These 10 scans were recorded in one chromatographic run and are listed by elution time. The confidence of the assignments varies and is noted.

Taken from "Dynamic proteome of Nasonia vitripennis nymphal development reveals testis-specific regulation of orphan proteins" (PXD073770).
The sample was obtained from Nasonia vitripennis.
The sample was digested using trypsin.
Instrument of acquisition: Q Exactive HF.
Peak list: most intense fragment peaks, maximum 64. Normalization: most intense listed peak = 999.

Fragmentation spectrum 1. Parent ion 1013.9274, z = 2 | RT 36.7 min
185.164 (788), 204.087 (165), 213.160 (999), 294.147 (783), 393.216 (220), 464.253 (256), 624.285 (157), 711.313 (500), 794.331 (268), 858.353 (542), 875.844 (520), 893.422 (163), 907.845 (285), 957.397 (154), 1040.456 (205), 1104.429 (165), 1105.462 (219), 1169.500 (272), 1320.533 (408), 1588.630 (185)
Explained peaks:
185.164	a2
213.160	b2
294.147	y2
393.216	y3
464.253	y4
624.285	y5
711.313	y6
875.844	y16-CH4SO^2+
907.845	y16^2+
957.397	y17^2+
1040.456	y9-CH4SO
1169.500	y10-CH4SO
1320.533	y11
Matches:
1. IVYGGGC(+57.02)SEM(+31.99)VMSC(+57.02)AVM(+15.99)K (very low)
2. IVYGGGC(+57.02)SEMVM(+31.99)SC(+57.02)AVM(+15.99)K (very low)

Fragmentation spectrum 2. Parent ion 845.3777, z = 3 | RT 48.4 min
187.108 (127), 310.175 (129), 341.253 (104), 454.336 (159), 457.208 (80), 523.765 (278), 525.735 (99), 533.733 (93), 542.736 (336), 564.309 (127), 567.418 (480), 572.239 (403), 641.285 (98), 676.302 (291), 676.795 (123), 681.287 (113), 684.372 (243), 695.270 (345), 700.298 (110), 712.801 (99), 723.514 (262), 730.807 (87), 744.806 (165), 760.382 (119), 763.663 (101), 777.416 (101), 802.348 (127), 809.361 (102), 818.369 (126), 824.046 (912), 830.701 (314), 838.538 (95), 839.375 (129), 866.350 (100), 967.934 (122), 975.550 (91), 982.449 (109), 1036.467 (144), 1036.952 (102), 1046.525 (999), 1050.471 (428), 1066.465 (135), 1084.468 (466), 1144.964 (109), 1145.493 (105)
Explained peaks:
187.108	b2
523.765	y10^2+
525.735	b9^2+
564.309	y5
695.270	b12^2+
744.806	b13^2+
777.416	y7
802.348	b7-CH4SO
824.046	parent-CH4SO^3+
839.375	parent-H2O^3+
866.350	b7
967.934	y18^2+
1036.467	y19^2+
1046.525	y10
1050.471	b9
1144.964	b21^2+
Matches:
1. SVEM(+15.99)HHEALTEAVPGDNVGFNVK plus a calcium ion in place of two protons (+37.947 Da), site not determined (low)

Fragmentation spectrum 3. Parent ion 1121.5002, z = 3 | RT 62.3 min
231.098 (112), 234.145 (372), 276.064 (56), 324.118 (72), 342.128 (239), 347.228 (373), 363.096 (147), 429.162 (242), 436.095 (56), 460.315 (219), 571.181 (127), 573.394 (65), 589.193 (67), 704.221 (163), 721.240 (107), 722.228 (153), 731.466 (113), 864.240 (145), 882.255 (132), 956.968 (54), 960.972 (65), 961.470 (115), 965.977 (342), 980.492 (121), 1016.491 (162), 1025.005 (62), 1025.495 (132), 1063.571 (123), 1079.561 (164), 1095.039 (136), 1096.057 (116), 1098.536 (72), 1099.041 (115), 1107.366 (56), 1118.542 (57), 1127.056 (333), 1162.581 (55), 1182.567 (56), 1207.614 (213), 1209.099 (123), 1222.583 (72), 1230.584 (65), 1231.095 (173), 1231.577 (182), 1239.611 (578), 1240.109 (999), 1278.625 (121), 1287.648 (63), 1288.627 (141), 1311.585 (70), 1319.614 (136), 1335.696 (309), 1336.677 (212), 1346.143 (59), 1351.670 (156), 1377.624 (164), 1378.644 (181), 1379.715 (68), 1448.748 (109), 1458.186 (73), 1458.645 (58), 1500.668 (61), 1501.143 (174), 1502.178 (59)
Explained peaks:
231.098	b2
234.145	y2
276.064	int. C(+57.02)D
342.128	b3-H2O
347.228	y3
363.096	int. SC(+57.02)D
429.162	b4-H2O
436.095	int. C(+57.02)DC(+57.02)
460.315	y4
573.394	y5
589.193	b5-H2O
704.221	b6-H2O
722.228	b6
731.466	y7
864.240	b7-H2O
882.255	b7
960.972	y20^2+
961.470	y20^2+ isotope
1016.491	y21-NH3^2+
1025.005	y21^2+
1063.571	y11
1098.536	y22^2+
1099.041	y22^2+ isotope
1107.366	b9
1118.542	y23-NH3^2+
1127.056	y23^2+
1182.567	y24-NH3^2+
1207.614	y25-CH4SO^2+
1230.584	y25-H2O^2+
1231.095	y25-NH3^2+
1239.611	y25^2+
1240.109	y25^2+ isotope
1319.614	y26^2+
1335.696	y15
1500.668	y29^2+
Matches:
1. ETESC(+57.02)DC(+57.02)PQGFQM(+15.99)THSLGGGTGSGMGTLIISK at M+3 (moderate)
2. ETESC(+57.02)DC(+57.02)PQGFQMTHSLGGGTGSGM(+15.99)GTLIISK at M+3 (very low)

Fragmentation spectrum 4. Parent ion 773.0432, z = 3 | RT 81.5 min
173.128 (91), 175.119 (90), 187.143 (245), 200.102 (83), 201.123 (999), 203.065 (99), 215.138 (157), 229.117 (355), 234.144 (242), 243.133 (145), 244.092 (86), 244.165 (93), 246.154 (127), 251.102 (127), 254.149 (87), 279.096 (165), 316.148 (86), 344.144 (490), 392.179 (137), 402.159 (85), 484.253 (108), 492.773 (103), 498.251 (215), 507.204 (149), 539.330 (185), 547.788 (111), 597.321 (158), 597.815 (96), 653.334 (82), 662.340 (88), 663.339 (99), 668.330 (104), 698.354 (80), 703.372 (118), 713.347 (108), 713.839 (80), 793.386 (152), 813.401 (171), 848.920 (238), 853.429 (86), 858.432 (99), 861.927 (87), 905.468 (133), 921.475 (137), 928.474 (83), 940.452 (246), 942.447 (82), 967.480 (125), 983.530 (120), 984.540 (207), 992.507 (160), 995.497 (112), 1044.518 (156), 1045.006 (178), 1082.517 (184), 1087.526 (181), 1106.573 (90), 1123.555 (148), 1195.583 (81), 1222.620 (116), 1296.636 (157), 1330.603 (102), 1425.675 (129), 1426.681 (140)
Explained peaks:
187.143	int. TL-CO
201.123	a2
203.065	int. DS
215.138	int. TL
229.117	b2
234.144	y2
243.133	int. IE
251.102	int. DY-CO
279.096	int. DY
316.148	a3
344.144	b3
392.179	int. IDY
484.253	y9^2+
507.204	b4
668.330	y6
713.347	y13^2+
813.401	y15^2+
848.920	y16^2+
853.429	y8
905.468	y17^2+
940.452	b17-NH3^2+
967.480	y9
1044.518	y19^2+
1082.517	y10
1195.583	y11
1296.636	y12
1425.675	y13
1426.681	y13 isotope
Matches:
1. DIDYLASIETLDNGKTFADSK at M+1 (very high)
Monoisotopic mass: 2315.1169 Da; Intensity explained: 57%; Order not fixed by the main ion series: D1-I2, S7-I8, G14-K15, T16-D19, S20-K21

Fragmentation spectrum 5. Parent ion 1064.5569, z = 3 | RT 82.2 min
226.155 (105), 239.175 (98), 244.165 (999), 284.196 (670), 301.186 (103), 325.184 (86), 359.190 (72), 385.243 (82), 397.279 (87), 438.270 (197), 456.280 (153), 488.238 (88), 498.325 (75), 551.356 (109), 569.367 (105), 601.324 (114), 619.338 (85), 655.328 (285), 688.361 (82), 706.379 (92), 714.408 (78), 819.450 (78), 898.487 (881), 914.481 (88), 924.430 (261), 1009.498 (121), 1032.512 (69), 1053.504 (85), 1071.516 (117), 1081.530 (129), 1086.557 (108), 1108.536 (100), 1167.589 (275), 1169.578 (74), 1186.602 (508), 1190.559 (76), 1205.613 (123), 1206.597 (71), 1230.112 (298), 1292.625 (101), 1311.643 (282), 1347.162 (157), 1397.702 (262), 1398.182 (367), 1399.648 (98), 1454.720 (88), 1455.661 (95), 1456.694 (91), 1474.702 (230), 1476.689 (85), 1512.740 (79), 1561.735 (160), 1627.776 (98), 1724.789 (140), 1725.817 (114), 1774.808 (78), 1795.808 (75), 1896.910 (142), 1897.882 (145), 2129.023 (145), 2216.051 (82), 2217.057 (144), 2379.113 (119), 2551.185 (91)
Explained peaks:
226.155	y2-H2O
244.165	y2
284.196	b3
359.190	y3
397.279	b4
488.238	y4
498.325	b5
551.356	b6-H2O
569.367	b6
601.324	y5
655.328	int. PSLLED
714.408	y6
819.450	b8
898.487	y8
1009.498	y18^2+
1053.504	y10-NH3
1081.530	y20^2+
1167.589	y11
1186.602	y22^2+
1230.112	y23^2+
1311.643	y24^2+
1347.162	y25^2+
1397.702	y26^2+
Matches:
1. GILITAYSPLGSPDRPWAQPGDPSLLEDPK at M+1 (very high)
Monoisotopic mass: 3189.6346 Da; Intensity explained: 55%; Order not fixed by the main ion series: G1-L3, P9-L10, G11-S12, P13-Q19, P20-D22, P23-S24, P29-K30

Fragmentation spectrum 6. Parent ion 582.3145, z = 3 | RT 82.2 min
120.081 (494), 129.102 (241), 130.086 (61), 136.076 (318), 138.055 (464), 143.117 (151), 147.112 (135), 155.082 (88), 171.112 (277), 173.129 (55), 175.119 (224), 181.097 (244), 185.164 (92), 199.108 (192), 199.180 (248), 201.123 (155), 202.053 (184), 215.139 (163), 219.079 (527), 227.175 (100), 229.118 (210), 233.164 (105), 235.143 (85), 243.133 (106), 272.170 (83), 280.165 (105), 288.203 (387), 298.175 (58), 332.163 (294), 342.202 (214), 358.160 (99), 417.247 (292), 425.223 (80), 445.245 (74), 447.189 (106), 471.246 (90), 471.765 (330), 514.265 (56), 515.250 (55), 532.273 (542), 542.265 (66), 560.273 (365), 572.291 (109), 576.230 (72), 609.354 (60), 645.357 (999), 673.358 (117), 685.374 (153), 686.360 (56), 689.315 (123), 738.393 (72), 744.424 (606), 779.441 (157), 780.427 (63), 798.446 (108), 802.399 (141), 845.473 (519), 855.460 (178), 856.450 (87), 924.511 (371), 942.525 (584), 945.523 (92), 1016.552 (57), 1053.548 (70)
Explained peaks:
155.082	b2-CH4SO
171.112	int. PT-CO
173.129	int. TV-CO
175.119	y1
181.097	int. PT-H2O
199.108	int. PT
199.180	int. II-CO
201.123	int. TV
215.139	int. LE-CO
219.079	b2
227.175	int. II
229.118	int. ID
243.133	int. LE
280.165	int. PTV-H2O
288.203	y2
298.175	int. PTV
332.163	b3
342.202	int. IID
358.160	int. DLE
417.247	y3
445.245	b4
471.246	int. IDLE
471.765	y8^2+
514.265	y4-H2O
515.250	y4-NH3
532.273	y4
542.265	b5-H2O
560.273	b5
645.357	y5
673.358	b6
744.424	y6
802.399	b7
845.473	y7
924.511	y8-H2O
942.525	y8
1053.548	y9-H2O
Matches:
1. AM(+15.99)IIDLEPTVIDEIR at M+1 (very high)
Monoisotopic mass: 1742.9124 Da; Intensity explained: 69%; Order not fixed by the main ion series: A1-M2

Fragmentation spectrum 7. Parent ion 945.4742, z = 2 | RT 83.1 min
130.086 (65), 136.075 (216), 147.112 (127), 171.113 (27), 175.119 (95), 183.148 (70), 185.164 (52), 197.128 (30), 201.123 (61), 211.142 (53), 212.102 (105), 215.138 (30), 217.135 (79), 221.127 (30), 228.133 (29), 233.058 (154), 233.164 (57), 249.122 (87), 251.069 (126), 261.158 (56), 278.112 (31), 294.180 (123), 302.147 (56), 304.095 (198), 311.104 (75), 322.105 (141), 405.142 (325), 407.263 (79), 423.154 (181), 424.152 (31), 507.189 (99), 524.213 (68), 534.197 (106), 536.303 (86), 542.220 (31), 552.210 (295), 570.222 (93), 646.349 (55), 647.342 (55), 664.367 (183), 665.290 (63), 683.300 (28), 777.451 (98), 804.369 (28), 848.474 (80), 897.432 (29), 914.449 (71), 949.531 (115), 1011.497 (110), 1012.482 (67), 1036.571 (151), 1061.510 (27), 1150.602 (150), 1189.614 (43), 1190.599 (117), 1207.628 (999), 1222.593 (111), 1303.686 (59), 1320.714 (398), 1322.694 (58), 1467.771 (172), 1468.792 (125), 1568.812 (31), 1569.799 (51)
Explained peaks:
130.086	y1-NH3
147.112	y1
171.113	int. IG
221.127	int. TF-CO
233.058	b2-H2O
233.164	int. FI-CO
249.122	int. TF
251.069	b2
261.158	int. FI
294.180	y2
304.095	b3-H2O
322.105	b3
405.142	b4-H2O
407.263	y3
423.154	b4
536.303	y4
552.210	b5-H2O
570.222	b5
646.349	y5-H2O
647.342	y5-NH3
664.367	y5
665.290	b6-H2O
683.300	b6
777.451	y6
848.474	y7
949.531	y8
1036.571	y9
1150.602	y10
1189.614	y11-H2O
1190.599	y11-NH3
1207.628	y11
1303.686	y12-NH3
1320.714	y12
1467.771	y13
1568.812	y14
Matches:
1. M(+31.99)SATFIGNSTAIQELFK (high)
Monoisotopic mass: 1888.9241 Da; Error: +5.2 ppm; Intensity explained: 72%; Order not fixed by the main ion series: M1-S2

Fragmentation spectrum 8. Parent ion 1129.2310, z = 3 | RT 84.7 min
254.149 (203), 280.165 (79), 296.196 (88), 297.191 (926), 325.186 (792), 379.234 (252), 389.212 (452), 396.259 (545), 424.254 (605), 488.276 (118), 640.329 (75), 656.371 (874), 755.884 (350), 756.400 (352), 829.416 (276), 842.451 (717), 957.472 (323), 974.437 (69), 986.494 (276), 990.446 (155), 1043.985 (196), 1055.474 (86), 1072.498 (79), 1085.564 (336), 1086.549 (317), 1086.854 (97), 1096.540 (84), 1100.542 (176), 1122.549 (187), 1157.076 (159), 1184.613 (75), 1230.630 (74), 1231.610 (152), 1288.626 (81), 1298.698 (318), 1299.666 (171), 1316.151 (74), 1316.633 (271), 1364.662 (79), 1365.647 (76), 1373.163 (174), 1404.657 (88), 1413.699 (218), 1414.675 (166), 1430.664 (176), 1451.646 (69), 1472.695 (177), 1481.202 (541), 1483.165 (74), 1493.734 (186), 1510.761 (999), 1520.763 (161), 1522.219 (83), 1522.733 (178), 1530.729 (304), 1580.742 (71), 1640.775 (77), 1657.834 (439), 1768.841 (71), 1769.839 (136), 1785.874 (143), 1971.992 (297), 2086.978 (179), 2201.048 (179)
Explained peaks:
254.149	int. GPV
280.165	y5^2+
296.196	int. PVV
297.191	a4
325.186	b4
389.212	y3
396.259	a5
424.254	b5
488.276	y4
640.329	b7
656.371	y6
755.884	y13^2+
829.416	y14^2+
842.451	y7
957.472	y8
986.494	y16^2+
1043.985	y17^2+
1055.474	b11-NH3
1072.498	b11
1085.564	y9
1100.542	y18^2+
1157.076	y19^2+
1230.630	y20^2+
1298.698	b13
1316.151	y22^2+
1364.662	y23-NH3^2+
1373.163	y23^2+
1404.657	b25-H2O^2+
1413.699	b14
1430.664	y24^2+
1472.695	y25-NH3^2+
1481.202	y25^2+
1493.734	y13-NH3
1510.761	y13
1522.219	y26-NH3^2+
1522.733	y26-NH3^2+ isotope
1530.729	y26^2+
1640.775	y14-NH3
1657.834	y14
1768.841	y15-NH3
1769.839	y15-NH3 isotope
1785.874	y15
1971.992	b18
2086.978	b19
2201.048	b20
Matches:
1. AGPVVTDNGNFILDWQFPDNVKDWPAVNQK at M+1 (very high)
Monoisotopic mass: 3383.6575 Da; Intensity explained: 82%; Order not fixed by the main ion series: A1-V4, G9-N10, N28-K30

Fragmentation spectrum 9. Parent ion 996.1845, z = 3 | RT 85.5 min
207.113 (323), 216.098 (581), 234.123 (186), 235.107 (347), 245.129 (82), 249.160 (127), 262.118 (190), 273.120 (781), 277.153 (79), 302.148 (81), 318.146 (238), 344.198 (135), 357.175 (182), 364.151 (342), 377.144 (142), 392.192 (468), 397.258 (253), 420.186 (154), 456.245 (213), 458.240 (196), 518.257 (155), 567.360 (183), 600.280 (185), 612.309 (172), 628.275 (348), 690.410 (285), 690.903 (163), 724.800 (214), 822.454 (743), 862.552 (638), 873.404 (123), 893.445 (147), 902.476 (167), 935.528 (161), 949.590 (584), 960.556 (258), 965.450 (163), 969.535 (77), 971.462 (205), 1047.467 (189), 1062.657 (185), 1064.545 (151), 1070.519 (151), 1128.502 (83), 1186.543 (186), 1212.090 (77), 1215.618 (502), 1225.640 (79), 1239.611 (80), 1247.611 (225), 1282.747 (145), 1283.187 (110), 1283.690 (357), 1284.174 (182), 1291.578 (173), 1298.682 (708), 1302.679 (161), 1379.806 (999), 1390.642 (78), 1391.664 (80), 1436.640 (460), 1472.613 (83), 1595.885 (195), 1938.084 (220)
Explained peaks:
216.098	b2
245.129	a3
273.120	b3
302.148	int. GFP
318.146	int. PGY
344.198	int. PFV
392.192	a4
397.258	y3
420.186	b4
458.240	int. PFVN
567.360	y5
628.275	int. PGFYY
690.410	y13^2+
862.552	y8
949.590	y9
960.556	y18-H2O^2+
969.535	y18^2+
1047.467	b9
1062.657	y10
1225.640	y22-H2O^2+
1282.747	y12
1283.187	y23^2+
1283.690	y23^2+ isotope
1291.578	b11
1379.806	y13
1390.642	b12
1938.084	y18
Matches:
1. SQGFPGFYYPFVNTPGYLSPVVAVHLK at M+2 (high)
Monoisotopic mass: 2983.5273 Da; Intensity explained: 49%; Order not fixed by the main ion series: S1-Q2, P5-Y9, P10-F11, N13-T14, G16-Y17, P20-V22, A23-V24, H25-K27

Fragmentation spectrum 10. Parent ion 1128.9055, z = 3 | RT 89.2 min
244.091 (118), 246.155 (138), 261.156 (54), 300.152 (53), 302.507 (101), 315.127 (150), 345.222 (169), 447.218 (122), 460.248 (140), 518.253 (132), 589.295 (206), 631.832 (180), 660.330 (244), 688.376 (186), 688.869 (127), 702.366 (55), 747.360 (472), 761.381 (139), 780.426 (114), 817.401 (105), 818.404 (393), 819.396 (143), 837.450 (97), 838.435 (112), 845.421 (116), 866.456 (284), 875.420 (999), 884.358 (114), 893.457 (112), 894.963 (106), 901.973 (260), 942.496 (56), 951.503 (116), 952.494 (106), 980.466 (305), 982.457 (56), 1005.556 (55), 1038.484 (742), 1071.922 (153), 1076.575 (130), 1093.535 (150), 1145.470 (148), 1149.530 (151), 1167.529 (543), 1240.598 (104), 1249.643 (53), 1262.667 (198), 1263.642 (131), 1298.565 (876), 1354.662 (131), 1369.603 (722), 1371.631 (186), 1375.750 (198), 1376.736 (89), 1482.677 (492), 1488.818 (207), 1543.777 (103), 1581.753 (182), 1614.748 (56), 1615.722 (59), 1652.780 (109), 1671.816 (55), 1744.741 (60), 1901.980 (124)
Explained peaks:
244.091	int. NE
246.155	y2
300.152	int. GEL
315.127	int. NEA
345.222	y3
460.248	y4
589.295	y5
631.832	b13^2+
660.330	y6
688.376	b14^2+
747.360	y7
818.404	y8
837.450	b8
866.456	b17^2+
875.420	y9
893.457	b18-NH3^2+
901.973	b18^2+
942.496	b19-H2O^2+
951.503	b19^2+
1005.556	b10
1038.484	y10
1076.575	b11
1149.530	y11-H2O
1167.529	y11
1262.667	b13
1298.565	y12
1369.603	y13
1375.750	b14
1482.677	y14
1488.818	b15
1581.753	y15
1652.780	y16
1901.980	b19
Matches:
1. ILGVHM(+15.99)IGPAAGELINEAVLAMEYGASAEDVAR at M+1 (very high)
Monoisotopic mass: 3382.6901 Da; Intensity explained: 72%; Order not fixed by the main ion series: I1-G8, P9-A10, G12-E13, N16-E17, A32-R33